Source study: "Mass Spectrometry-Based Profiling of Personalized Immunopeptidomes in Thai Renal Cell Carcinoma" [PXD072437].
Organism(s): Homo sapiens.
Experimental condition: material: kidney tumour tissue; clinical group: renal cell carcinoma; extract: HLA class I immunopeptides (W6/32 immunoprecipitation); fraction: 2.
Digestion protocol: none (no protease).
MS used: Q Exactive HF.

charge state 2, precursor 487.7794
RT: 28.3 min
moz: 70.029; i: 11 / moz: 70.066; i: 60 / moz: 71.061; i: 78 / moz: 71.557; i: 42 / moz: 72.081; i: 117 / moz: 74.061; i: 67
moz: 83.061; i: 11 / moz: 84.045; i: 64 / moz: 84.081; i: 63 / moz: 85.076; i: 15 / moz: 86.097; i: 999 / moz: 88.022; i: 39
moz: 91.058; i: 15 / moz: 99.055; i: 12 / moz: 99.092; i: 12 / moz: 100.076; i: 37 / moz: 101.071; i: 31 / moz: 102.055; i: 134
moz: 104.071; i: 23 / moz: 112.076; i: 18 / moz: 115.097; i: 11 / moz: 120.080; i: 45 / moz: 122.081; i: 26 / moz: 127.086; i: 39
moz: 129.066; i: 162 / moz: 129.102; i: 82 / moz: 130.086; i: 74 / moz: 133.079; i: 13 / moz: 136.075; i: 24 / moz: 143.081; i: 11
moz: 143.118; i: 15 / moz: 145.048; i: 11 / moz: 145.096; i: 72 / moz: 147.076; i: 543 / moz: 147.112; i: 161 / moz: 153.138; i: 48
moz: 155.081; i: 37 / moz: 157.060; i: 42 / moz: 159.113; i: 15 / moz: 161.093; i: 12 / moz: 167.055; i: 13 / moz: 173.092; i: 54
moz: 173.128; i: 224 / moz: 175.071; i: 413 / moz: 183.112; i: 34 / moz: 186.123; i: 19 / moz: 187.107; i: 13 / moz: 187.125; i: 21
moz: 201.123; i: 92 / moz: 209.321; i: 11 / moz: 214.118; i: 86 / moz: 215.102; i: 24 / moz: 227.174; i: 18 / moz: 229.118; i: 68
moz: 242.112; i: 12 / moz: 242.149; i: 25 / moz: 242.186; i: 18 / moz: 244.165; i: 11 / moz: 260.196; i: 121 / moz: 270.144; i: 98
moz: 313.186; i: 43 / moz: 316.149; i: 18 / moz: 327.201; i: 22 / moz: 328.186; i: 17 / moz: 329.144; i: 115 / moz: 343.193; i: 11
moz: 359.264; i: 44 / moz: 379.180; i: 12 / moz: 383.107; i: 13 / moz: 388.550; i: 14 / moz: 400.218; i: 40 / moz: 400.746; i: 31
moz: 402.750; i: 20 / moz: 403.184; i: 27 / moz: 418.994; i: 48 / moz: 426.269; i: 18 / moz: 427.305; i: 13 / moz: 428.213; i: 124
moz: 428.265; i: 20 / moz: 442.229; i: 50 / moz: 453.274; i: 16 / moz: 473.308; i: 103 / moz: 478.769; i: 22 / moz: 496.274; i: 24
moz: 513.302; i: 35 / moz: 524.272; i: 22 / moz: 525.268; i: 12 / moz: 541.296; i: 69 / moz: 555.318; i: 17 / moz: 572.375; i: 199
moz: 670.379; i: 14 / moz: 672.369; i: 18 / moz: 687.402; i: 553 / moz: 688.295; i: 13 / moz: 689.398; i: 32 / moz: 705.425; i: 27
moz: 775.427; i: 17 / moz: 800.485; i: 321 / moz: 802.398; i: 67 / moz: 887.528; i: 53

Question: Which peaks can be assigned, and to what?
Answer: 147.112 (y1); 260.196 (y2); 359.264 (y3); 473.308 (y4); 572.375 (y5); 687.402 (y6); 800.485 (y7); 400.746 (y7^2+); 175.071 (b2); 403.184 (b4); 129.102 (y1-H2O); 130.086 (y1-NH3); 242.186 (y2-H2O); 670.379 (y6-NH3); 157.060 (b2-H2O); 270.144 (b3-H2O); 147.076 (a2); 478.769 (precursor-H2O^2+); 173.128 (internal-SL-CO); 183.112 (internal-SL-H2O); 186.123 (internal-VN-CO); 187.107 (internal-DV-CO); 201.123 (internal-SL); 214.118 (internal-VN); 215.102 (internal-DV); 229.118 (internal-LD); 313.186 (internal-VNV); 316.149 (internal-SLD); 327.201 (internal-NVL); 328.186 (internal-LDV); 329.144 (internal-DVN); 426.269 (internal-VNVL); 428.213 (internal-DVNV); 442.229 (internal-LDVN); 72.081 (imm. V); 84.081 (imm. K-NH3); 86.097 (imm. L/I)

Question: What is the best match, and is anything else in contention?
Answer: SSLDVNVLK
Conf.: very high
Close rivals: n/a

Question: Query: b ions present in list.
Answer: b2 and b4.

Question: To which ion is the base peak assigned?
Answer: Ion: imm. L/I. m/z: 86.097. Corresponds to the immonium ion of leucine or isoleucine.